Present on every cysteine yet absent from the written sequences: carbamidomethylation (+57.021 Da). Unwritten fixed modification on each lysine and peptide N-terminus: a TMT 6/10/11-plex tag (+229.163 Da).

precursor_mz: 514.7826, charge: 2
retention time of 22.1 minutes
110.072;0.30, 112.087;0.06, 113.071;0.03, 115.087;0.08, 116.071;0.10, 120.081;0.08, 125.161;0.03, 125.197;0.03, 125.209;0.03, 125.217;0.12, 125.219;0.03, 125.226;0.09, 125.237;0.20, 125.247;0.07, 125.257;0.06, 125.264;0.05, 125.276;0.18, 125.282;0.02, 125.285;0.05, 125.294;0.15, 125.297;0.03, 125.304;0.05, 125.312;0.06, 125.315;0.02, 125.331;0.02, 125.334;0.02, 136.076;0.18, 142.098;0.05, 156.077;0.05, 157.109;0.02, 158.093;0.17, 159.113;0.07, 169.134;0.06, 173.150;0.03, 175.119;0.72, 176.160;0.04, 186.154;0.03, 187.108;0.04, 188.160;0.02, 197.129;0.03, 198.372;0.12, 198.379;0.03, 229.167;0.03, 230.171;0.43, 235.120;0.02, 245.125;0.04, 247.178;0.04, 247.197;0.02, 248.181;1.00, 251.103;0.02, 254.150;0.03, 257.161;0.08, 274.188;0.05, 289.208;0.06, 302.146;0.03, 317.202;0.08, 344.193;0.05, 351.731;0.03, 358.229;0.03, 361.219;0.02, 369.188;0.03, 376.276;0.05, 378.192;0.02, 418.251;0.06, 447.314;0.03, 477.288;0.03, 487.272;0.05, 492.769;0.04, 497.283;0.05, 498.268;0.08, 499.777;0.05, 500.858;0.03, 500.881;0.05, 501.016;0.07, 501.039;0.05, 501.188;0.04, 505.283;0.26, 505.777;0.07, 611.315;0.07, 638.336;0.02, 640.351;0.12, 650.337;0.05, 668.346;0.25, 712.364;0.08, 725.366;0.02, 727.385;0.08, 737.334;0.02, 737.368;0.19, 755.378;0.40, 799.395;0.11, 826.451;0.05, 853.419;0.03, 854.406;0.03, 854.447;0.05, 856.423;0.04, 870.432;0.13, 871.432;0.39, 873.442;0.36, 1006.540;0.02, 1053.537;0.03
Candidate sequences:
1. STSYSVR	99%
Chemical formula: C41[13C]4H74N11[15N]O15; Calculated mass: 1027.5501 Da; Mass error: +0.5 ppm; Explained intensity: 40%; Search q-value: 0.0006; Protein match: Keratin 18a, tandem duplicate 1 (LOC115539991, A0A8C4YVX1); Taxon: Gadus morhua; Residues whose order the peaks leave open: none
Explained peaks:
immonium R-NH3	112.087
immonium Y	136.076
y1-H2O	157.109
y1-NH3	158.093
y1	175.119
intact tag	230.171
y2-NH3	257.161
y2	274.188
a1	289.208
b1	317.202
y3-NH3	344.193
y3	361.219
b2	418.251
a3	477.288
b3-H2O	487.272
b3	505.283
prec-H2O++	505.777
y5	611.315
a4	640.351
b4-H2O	650.337
b4	668.346
y6	712.364
a5	727.385
b5-H2O	737.368
b5	755.378
a6	826.451
b6	854.447

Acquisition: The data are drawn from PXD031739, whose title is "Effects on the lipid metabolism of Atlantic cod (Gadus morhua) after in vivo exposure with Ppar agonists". Source species: Gadus morhua. The protease here was trypsin. How were the spectra acquired? On Q Exactive, using HCD.